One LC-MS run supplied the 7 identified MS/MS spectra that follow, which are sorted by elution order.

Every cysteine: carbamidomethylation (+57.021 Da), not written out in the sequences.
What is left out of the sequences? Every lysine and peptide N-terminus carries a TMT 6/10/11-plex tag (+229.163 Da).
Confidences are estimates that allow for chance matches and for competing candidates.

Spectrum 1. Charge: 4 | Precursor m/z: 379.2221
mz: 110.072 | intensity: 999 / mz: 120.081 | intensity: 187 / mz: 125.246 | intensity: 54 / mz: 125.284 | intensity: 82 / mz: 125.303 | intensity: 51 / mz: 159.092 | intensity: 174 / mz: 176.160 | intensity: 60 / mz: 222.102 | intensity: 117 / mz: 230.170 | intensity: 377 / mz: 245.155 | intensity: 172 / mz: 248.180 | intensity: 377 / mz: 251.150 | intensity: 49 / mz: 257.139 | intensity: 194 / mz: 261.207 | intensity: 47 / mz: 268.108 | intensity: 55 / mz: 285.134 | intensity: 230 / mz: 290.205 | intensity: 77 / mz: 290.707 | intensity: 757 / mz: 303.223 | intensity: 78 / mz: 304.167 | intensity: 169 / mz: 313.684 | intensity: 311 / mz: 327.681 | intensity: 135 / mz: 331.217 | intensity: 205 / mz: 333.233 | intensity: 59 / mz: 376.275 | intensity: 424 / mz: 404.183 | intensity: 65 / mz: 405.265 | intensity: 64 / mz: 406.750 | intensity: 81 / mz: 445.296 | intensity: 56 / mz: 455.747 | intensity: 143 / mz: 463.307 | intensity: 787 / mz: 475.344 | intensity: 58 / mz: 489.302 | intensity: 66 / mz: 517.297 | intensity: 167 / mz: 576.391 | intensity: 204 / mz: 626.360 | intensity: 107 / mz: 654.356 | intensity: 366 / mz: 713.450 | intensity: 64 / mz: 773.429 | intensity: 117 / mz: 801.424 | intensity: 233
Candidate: TWHFHLSK, 99%
Order not fixed by the main ion series: none
Peak annotations: 110.072 = imm. H, 120.081 = imm. F, 159.092 = imm. W, 230.170 = cleaved tag, 251.150 = internal HL, 257.139 = internal HF-CO, 285.134 = internal HF, 303.223 = a1, 327.681 = b3++, 331.217 = b1, 376.275 = y1, 445.296 = y2-H2O, 463.307 = y2, 489.302 = a2, 517.297 = b2, 576.391 = y3, 626.360 = a3, 654.356 = b3, 713.450 = y4, 773.429 = a4, 801.424 = b4

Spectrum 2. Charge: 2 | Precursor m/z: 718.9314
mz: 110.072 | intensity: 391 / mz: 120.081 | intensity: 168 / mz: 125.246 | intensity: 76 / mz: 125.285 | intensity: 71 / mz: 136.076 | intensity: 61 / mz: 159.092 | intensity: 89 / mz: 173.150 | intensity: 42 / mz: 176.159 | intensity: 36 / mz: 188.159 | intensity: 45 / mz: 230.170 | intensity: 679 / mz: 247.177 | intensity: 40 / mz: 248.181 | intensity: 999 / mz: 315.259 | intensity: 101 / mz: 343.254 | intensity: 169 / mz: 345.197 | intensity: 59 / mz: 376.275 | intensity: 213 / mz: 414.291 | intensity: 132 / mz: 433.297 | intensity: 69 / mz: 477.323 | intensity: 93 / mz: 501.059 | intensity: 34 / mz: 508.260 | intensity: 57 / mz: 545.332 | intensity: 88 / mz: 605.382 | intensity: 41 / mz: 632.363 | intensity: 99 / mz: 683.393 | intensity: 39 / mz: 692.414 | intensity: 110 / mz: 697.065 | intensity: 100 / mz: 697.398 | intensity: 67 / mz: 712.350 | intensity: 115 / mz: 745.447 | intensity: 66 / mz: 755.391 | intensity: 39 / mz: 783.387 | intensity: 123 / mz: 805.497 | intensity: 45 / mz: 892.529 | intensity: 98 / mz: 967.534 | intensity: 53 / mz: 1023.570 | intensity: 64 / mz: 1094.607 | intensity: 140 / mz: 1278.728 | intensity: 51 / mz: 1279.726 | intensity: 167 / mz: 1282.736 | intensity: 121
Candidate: IAMSLSQTK, 99%
Order not fixed by the main ion series: none
Peak annotations: 230.170 = cleaved tag, 315.259 = a1, 343.254 = b1, 376.275 = y1, 414.291 = b2, 477.323 = y2, 545.332 = b3, 605.382 = y3, 632.363 = b4, 692.414 = y4, 745.447 = b5, 805.497 = y5, 892.529 = y6, 1023.570 = y7, 1094.607 = y8

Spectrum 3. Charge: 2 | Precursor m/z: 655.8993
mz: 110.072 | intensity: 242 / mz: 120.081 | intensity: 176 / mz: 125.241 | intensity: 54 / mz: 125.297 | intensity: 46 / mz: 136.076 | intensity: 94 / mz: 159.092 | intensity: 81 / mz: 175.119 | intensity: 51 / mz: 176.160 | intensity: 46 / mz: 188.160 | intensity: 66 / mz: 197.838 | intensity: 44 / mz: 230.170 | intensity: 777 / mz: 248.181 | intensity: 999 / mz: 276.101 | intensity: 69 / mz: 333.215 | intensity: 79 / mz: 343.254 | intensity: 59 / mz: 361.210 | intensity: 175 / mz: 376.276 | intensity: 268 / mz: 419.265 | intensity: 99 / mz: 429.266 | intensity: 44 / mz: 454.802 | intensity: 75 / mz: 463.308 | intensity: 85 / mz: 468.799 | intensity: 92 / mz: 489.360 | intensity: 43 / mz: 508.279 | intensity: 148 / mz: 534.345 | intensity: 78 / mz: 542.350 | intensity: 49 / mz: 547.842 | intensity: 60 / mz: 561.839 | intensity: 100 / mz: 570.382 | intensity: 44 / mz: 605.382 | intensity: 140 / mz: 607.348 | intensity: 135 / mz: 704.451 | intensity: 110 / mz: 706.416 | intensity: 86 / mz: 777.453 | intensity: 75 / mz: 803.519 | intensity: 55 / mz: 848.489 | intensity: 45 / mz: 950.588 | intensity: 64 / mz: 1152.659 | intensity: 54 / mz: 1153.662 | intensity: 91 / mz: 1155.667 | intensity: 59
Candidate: MFVVAASK, 99%
Order not fixed by the main ion series: none
Peak annotations: 120.081 = imm. F, 230.170 = cleaved tag, 333.215 = a1, 361.210 = b1, 376.276 = y1, 463.308 = y2, 508.279 = b2, 534.345 = y3, 605.382 = y4, 607.348 = b3, 704.451 = y5, 706.416 = b4, 777.453 = b5, 803.519 = y6, 848.489 = b6, 950.588 = y7

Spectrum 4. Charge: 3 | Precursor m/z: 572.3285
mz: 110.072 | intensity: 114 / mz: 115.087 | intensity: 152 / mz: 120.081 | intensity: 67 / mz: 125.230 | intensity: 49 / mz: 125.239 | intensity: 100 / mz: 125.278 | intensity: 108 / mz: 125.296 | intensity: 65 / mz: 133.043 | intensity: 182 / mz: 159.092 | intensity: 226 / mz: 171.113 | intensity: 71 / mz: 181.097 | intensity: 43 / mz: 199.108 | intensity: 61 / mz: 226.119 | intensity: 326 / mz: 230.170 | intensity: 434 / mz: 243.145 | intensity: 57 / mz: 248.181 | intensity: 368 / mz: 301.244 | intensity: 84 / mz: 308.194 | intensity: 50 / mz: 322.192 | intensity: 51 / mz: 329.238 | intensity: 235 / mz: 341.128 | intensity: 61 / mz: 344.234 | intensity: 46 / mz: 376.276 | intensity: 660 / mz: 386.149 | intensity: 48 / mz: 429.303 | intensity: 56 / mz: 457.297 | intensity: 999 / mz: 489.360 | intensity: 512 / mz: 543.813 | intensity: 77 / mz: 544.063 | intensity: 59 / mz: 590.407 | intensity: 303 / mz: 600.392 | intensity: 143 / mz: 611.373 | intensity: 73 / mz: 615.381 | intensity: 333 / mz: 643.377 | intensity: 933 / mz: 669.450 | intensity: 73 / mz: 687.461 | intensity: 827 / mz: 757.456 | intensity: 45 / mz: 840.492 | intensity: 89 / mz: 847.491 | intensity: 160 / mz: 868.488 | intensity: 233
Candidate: VQWPQCPTLK, 99%
Order not fixed by the main ion series: P4-Q5
Peak annotations: 133.043 = imm. C(cam), 159.092 = imm. W, 171.113 = internal PT-CO, 181.097 = internal PT-H2O, 199.108 = internal PT, 226.119 = internal PQ, 230.170 = cleaved tag, 301.244 = a1, 329.238 = b1, 344.234 = y4++, 376.276 = y1, 386.149 = internal PQC, 429.303 = a2, 457.297 = b2, 489.360 = y2, 590.407 = y3, 615.381 = a3, 643.377 = b3, 669.450 = y4-H2O, 687.461 = y4, 840.492 = a5, 847.491 = y5, 868.488 = b5

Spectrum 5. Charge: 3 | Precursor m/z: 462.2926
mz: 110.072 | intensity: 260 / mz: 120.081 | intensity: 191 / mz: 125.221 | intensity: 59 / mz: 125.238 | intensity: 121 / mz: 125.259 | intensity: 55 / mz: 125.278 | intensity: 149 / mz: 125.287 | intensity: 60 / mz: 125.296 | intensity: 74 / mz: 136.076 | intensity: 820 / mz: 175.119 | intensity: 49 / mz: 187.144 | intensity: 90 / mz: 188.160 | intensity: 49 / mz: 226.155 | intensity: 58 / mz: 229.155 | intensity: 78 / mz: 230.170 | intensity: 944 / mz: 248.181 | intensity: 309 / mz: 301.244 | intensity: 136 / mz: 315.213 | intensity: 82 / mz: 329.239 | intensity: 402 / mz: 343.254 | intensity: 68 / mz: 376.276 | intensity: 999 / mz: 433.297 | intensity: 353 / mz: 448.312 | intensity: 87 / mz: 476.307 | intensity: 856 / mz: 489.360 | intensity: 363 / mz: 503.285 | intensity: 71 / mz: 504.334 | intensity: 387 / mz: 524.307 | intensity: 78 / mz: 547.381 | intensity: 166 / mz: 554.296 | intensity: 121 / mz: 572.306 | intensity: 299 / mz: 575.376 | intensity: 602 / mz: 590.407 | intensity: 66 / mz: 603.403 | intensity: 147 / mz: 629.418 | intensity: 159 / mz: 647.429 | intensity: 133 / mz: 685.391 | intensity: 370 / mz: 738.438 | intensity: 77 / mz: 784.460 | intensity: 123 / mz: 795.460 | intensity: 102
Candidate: VFVYGTLK, 99%
Order not fixed by the main ion series: none
Peak annotations: 120.081 = imm. F, 136.076 = imm. Y, 230.170 = cleaved tag, 301.244 = a1, 315.213 = y4-H2O++, 329.239 = b1, 376.276 = y1, 448.312 = a2, 476.307 = b2, 489.360 = y2, 547.381 = a3, 575.376 = b3, 590.407 = y3, 629.418 = y4-H2O, 647.429 = y4, 738.438 = b4, 795.460 = b5

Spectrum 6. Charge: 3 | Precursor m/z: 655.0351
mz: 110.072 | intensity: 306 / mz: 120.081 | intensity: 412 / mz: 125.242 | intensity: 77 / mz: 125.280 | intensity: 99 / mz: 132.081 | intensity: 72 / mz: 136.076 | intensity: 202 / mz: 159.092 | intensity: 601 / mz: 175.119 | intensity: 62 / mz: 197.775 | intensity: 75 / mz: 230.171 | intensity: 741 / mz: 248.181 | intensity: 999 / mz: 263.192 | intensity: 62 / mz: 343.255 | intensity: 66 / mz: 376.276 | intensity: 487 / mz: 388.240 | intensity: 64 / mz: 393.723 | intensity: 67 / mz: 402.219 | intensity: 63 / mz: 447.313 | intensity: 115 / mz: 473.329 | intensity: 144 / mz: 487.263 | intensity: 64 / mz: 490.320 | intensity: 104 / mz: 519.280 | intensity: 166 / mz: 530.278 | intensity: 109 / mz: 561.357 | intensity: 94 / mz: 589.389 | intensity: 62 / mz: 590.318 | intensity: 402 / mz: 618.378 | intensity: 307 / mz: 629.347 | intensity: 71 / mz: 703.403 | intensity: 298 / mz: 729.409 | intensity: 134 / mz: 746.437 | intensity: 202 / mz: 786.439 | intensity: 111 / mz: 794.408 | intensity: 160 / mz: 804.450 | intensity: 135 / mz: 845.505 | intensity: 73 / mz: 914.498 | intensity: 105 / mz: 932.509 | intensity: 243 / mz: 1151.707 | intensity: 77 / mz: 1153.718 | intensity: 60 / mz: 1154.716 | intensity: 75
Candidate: SAMALTQWVQGNAK, 99%
Order not fixed by the main ion series: S1-A2
Peak annotations: 159.092 = imm. W, 230.171 = cleaved tag, 376.276 = y1, 388.240 = b2, 447.313 = y2, 519.280 = b3, 561.357 = y3, 590.318 = b4, 618.378 = y4, 703.403 = b5, 729.409 = y5-NH3, 746.437 = y5, 786.439 = b6-H2O, 804.450 = b6, 845.505 = y6, 914.498 = b7-H2O, 932.509 = b7

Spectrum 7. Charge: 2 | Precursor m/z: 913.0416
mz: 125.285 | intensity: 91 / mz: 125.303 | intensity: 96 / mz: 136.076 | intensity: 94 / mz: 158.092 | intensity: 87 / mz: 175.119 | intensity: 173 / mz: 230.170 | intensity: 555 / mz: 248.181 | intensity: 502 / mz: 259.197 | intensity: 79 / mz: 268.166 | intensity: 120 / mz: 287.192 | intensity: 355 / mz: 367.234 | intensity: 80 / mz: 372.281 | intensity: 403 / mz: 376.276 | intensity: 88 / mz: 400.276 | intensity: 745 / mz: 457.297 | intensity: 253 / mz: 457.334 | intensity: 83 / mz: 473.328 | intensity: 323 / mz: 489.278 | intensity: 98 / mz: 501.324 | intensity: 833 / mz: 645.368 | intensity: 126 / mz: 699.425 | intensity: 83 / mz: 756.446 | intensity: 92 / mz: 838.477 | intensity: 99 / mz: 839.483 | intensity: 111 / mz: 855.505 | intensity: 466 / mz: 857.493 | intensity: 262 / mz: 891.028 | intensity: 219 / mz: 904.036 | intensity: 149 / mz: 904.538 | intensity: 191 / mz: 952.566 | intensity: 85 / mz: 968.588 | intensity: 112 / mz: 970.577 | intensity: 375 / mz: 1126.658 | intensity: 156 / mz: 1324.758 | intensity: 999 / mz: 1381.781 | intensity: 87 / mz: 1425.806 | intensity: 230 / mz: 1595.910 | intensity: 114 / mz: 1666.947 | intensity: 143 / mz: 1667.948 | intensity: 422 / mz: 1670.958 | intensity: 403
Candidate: GLTPTGTLPIGVLSGGR, 99%
Order not fixed by the main ion series: P4-T5, P9-I10, G11-V12, L13-G16
Peak annotations: 158.092 = y1-NH3, 175.119 = y1, 230.170 = cleaved tag, 259.197 = a1, 268.166 = internal PIG, 287.192 = b1, 367.234 = internal PIGV, 372.281 = a2, 400.276 = b2, 473.328 = a3, 489.278 = y5, 501.324 = b3, 645.368 = y7, 699.425 = b5, 756.446 = b6, 838.477 = y9-NH3, 839.483 = b7-H2O, 855.505 = y9, 857.493 = b7, 904.036 = p-H2O++, 904.538 = p-H2O++ 13C, 952.566 = b8-H2O, 968.588 = y10, 970.577 = b8, 1126.658 = y12, 1324.758 = y14, 1425.806 = y15

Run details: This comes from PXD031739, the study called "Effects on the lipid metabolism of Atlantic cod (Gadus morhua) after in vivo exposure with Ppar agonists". The sample is from Gadus morhua. Recorded for this sample: material: liver. The peptides result from digestion with trypsin. Mass spectrometer Q Exactive, fragmentation HCD.